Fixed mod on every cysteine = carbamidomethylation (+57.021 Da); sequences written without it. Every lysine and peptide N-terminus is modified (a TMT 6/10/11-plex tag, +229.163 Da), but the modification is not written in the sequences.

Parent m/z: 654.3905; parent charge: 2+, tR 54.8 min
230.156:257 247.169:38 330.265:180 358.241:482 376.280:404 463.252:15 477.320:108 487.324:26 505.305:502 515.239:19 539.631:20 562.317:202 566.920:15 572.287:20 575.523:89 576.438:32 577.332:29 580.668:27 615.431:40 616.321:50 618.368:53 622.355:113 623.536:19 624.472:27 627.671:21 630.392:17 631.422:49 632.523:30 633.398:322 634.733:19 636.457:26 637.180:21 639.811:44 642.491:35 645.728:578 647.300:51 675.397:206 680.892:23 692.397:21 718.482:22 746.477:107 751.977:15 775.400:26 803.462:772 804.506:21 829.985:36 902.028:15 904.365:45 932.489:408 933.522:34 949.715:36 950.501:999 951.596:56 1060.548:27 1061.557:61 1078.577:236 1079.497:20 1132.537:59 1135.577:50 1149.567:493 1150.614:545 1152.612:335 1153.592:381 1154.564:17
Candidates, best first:
1. QFGLQEK (99%)
Modified residues: only the fixed ones; Formula: C54[13C]8H100N12[15N]2O16; Theoretical neutral mass: 1306.7651 Da; Error: +1.0 ppm; Share of listed intensity explained: 39%; Bond coverage: 6 of 6; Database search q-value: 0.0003; Protein match: Lipase maturation factor 2 (LMF2, Q9BU23); Residues: 601-607; Species: Homo sapiens; Residues whose order the peaks leave open: none
Annotated peaks:
  376.280 y1
  633.398 y3
  746.477 y4
  358.241 b1
  505.305 b2
  562.317 b3
  675.397 b4
  803.462 b5
  932.489 b6
  487.324 y2-H2O
  933.522 y6-NH3
  477.320 a2

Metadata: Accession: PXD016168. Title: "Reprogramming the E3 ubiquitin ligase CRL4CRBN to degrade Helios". The sample analysed here came from Homo sapiens. The peptides result from digestion with trypsin. The instrument in this experiment was Orbitrap Fusion Lumos; ions were fragmented by CID.